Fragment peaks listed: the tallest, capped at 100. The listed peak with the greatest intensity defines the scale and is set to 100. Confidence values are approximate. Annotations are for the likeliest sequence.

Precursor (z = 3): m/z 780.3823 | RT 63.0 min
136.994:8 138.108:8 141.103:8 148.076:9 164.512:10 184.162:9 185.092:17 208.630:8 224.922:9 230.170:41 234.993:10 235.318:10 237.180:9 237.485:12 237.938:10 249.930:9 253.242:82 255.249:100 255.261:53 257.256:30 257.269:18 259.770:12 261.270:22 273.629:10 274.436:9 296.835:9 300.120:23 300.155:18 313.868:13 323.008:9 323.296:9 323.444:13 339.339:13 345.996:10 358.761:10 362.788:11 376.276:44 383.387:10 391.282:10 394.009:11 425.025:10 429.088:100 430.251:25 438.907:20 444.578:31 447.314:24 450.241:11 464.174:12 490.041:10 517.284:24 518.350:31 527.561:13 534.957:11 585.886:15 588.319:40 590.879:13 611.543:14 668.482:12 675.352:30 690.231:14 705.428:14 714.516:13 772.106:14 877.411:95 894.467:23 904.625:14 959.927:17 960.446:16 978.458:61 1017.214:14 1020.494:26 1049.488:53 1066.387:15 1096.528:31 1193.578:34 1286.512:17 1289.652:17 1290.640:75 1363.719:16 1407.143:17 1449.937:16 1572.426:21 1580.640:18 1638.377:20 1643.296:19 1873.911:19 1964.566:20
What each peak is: y1 at 376.276, y2 at 447.314, y3 at 518.350, y7 at 894.467, y9 at 1096.528, y10 at 1193.578, y11 at 1290.640, b2 at 430.251, b3 at 517.284, b4 at 588.319, b5 at 675.352, b7 at 877.411, b8 at 978.458, b9 at 1049.488, b8-H2O at 960.446, PSD internal at 300.120, whole tag at 230.170
Rank 1: (tmt)-AESASSDTAPPSDSSSDAAK(tmt), probability 0.99
Modifications: a TMT 6/10/11-plex tag on the N-terminus and a TMT 6/10/11-plex tag on K20; Chemical formula: C89[13C]8H157N23[15N]2O41; Calculated monoisotopic mass: 2338.1178 Da; Share of listed intensity explained: 35%; Bonds covered: 13 of 19; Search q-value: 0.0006; Order taken from the database: A1-E2, S6-D7, S12-D13, S14-D17

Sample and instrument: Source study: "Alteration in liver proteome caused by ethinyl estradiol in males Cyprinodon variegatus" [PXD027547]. Sample: Cyprinodon variegatus. Enzyme used for proteolysis: trypsin. Measurements were performed with LTQ Orbitrap Elite as the instrument.